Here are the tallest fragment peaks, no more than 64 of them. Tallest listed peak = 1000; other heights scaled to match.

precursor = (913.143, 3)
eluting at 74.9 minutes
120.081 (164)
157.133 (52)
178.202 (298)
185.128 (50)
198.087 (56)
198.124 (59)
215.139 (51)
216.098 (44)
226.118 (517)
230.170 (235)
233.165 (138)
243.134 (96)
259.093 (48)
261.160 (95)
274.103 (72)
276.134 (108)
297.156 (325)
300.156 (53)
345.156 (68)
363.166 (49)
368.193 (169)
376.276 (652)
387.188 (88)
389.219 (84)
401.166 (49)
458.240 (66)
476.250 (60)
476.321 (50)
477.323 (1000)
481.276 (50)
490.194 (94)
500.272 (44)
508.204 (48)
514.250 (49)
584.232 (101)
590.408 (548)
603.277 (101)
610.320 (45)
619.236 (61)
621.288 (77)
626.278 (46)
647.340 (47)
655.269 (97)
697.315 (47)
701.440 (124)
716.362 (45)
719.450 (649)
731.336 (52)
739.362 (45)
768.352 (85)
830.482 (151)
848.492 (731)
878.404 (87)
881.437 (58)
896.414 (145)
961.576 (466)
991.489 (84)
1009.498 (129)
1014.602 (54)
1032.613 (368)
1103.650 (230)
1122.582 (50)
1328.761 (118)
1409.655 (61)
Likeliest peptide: LFQSFSDALIDGDPQAALEELTK[+229.1629]
Match probability: 0.99
Calculated mass: 2736.4061 Da | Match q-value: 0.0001 | Taxon: Mus musculus | Measured neutral mass: 2736.407 Da | Order taken from the database: L1-F2, F5-A8, D11-D13, P14-Q15
Peaks accounted for: 120.081 imm(F), 157.133 int(AL-CO), 185.128 int(AL), 198.087 int(QS-H2O), 198.124 int(PQ-CO), 215.139 int(LT), 216.098 int(QS), 226.118 int(PQ), 230.170 tag ion, 233.165 a2, 243.134 int(LE), 259.093 int(EE), 261.160 b2, 274.103 int(SDA), 276.134 int(FQ), 297.156 int(PQA), 300.156 int(DAL), 345.156 int(FQS-H2O), 363.166 int(FQS), 368.193 int(PQAA), 376.276 y1, 387.188 int(SDAL), 389.219 b3, 401.166 int(IDGD), 458.240 b4-H2O, 476.250 b4, 477.323 y2, 481.276 int(PQAAL), 590.408 y3, 610.320 int(PQAALE), 701.440 y4-H2O, 719.450 y4, 830.482 y5-H2O, 848.492 y5, 878.404 b8-H2O, 896.414 b8, 961.576 y6, 991.489 b9-H2O, 1009.498 b9, 1014.602 y7-H2O, 1032.613 y7, 1103.650 y8, 1122.582 b10, 1328.761 y10, 1409.655 b13

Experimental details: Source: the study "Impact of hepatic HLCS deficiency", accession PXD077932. The sample originates from Mus musculus. Experimental condition: run type: fraction series; material: liver; genotype: Hlcs floxed; time: 24 h fasted; tmt mix: eGFP-injected control and iCre-injected Hlcs liver knockout; fraction: 2. Protein digestion was performed with trypsin. Precursors were fragmented using HCD; instrument: Orbitrap Fusion Lumos.